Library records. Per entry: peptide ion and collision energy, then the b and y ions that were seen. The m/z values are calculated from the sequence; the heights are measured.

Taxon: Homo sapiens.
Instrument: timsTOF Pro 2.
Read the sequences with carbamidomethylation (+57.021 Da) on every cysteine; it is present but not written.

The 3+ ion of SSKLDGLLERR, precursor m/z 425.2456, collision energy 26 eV
372.230  100 <y6 2+>; 573.347  44 <y4>; 486.285  33 <y8 2+>;
331.220  33 <y2>; 550.333  28 <y9 2+>; 593.849  27 <y10 2+>;
460.263  23 <y3>; 743.452  22 <y6>; 429.743  19 <y7 2+>;
416.250  11 <b4>; 943.509  5 <b9>

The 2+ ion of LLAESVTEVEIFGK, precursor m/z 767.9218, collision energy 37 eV
464.287  100 <y4>; 593.329  58 <y5>; 427.255  55 <b4>;
692.398  53 <y6>; 922.488  52 <y8>; 714.403  51 <b7>;
1308.668  49 <y12>; 1021.556  44 <y9>; 351.203  42 <y3>;
821.440  40 <y7>; 298.213  35 <b3>; 227.175  29 <b2>;
1237.631  14 <y11>; 613.356  13 <b6>; 1108.589  13 <y10>

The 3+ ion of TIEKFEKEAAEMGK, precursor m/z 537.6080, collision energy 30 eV
606.292  100 <y6>; 335.175  84 <y3>; 535.254  63 <y5>;
570.274  49 <y10 2+>; 1139.540  41 <y10>; 755.385  41 <y13 2+>;
344.182  39 <b3>; 464.217  35 <y4>; 634.321  33 <y11 2+>;
735.334  32 <y7>; 698.842  31 <y12 2+>; 1005.525  29 <b8>;
438.745  28 <b7 2+>; 503.266  27 <b8 2+>; 992.472  26 <y9>;
215.139  25 <b2>; 1267.635  23 <y11>; 863.429  20 <y8>;
538.785  19 <b9 2+>; 574.303  18 <b10 2+>; 496.740  15 <y9 2+>;
432.218  13 <y8 2+>; 748.388  13 <b6>; 619.345  13 <b5>;
704.345  11 <b12 2+>; 472.277  6 <b4>; 876.483  6 <b7>

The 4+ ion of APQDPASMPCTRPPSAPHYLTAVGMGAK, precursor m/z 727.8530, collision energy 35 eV
412.183  100 <b4>; 463.233  76 <y5>; 1056.030  70 <y20 2+>;
297.156  61 <b3>; 734.387  59 <y8>; 1147.593  57 <y11>;
1200.585  50 <y23 2+>; 505.771  49 <y10 2+>; 633.339  47 <y7>;
1007.503  41 <y19 2+>; 562.302  37 <y6>; 1010.534  33 <y10>;
667.305  31 <b7>; 1165.066  31 <y22 2+>; 656.792  21 <b12 2+>;
798.914  17 <y16 2+>; 622.826  16 <y12 2+>; 705.319  16 <b13 2+>;
1121.550  16 <y21 2+>; 847.471  14 <y9>

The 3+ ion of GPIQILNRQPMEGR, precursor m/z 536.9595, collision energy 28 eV
607.327  100 <y10 2+>; 727.898  86 <y12 2+>; 361.183  84 <y3>;
550.785  80 <y9 2+>; 671.356  80 <y11 2+>; 717.335  76 <y6>;
589.276  68 <y5>; 437.222  63 <y7 2+>; 494.243  53 <y8 2+>;
624.848  45 <b11 2+>; 268.166  37 <b3>; 1020.595  14 <b9>;
396.224  13 <b4>; 509.308  13 <b5>

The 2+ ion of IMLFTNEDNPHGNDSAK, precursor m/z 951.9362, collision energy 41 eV
358.216  100 <b3>; 1598.690  88 <b14>; 591.273  83 <y6>;
505.284  80 <b4>; 1054.455  77 <y10>; 420.209  67 <y4>;
606.332  60 <b5>; 849.417  60 <b7>; 825.385  55 <y8>;
305.182  43 <y3>; 1545.656  42 <y14>; 1297.540  38 <y12>;
245.132  37 <b2>; 728.332  35 <y7>; 1398.588  35 <y13>;
1078.487  22 <b9>; 534.252  17 <y5>; 939.428  17 <y9>;
1183.497  17 <y11>